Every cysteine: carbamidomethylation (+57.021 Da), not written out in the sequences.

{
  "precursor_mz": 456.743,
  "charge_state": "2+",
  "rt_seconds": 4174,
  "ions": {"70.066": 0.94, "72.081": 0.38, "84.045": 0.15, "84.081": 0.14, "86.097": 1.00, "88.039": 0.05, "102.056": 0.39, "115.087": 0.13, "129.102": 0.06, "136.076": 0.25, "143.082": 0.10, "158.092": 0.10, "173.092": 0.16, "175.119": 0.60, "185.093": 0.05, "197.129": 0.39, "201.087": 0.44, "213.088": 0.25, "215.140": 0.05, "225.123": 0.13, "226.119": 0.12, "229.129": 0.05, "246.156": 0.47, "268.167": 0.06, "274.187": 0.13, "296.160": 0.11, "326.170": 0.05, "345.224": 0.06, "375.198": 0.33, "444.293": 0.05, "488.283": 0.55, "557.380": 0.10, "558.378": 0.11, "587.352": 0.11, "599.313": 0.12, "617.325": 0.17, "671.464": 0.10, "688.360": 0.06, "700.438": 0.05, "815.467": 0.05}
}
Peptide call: [-17.0265]-QLAELEAR - very high
Modified residues: cyclisation to pyroglutamate on the N-terminus
Elemental formula: C39H65N11O14
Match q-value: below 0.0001
Order not fixed by the main ion series: Q1-L2
Peaks accounted for: 84.045 a(1), 86.097 imm L/I, 102.056 imm E, 158.092 y(1)-NH3, 173.092 int. AE-CO, 175.119 y(1), 197.129 a(2), 201.087 int. AE, 225.123 b(2), 229.129 y(2)-NH3, 246.156 y(2), 268.167 a(3), 296.160 b(3), 375.198 y(3), 488.283 y(4), 599.313 y(5)-H2O, 617.325 y(5), 688.360 y(6)

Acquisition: Material from Microbacterium sp. was analysed. Conditions of this sample: strain: HG3. Proteins were subjected to digestion with trypsin. Run on Q Exactive HF.